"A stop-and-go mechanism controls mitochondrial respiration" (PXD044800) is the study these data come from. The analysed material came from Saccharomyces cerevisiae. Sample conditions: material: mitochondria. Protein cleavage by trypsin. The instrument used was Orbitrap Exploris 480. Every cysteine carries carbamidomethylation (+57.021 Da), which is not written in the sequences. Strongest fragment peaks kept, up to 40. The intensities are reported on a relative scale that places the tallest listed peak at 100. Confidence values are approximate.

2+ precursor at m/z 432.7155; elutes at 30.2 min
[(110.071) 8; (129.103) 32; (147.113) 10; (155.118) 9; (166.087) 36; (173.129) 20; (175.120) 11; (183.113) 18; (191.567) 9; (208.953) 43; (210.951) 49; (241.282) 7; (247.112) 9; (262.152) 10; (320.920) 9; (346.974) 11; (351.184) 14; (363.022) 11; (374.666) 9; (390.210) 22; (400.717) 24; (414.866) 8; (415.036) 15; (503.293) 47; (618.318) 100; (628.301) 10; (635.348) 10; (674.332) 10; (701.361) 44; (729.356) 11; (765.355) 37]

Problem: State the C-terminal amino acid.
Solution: Arginine (R).

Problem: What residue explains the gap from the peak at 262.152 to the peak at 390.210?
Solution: With a residue mass of 128.059, glutamine (Q) matches the gap of 128.058.

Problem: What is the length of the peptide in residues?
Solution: A total of 7 residues.

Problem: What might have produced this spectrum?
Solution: VM[Oxidation]DLQSR [0.99]

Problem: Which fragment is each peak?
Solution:
- 175.120: y1
- 183.113: b2-CH4SO
- 247.112: b2
- 262.152: y2
- 374.666: y6-NH3++
- 390.210: y3
- 400.717: prec-CH4SO++
- 503.293: y4
- 618.318: y5
- 701.361: y6-CH4SO
- 765.355: y6

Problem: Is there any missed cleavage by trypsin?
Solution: No missed sites.

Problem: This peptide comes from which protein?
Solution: Cytochrome c oxidase subunit 5A, mitochondrial (COX5A, P00424), residues 31 to 37.

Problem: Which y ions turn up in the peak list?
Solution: y1, y2, y3, y4, y5 and y6.

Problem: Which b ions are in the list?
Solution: b2.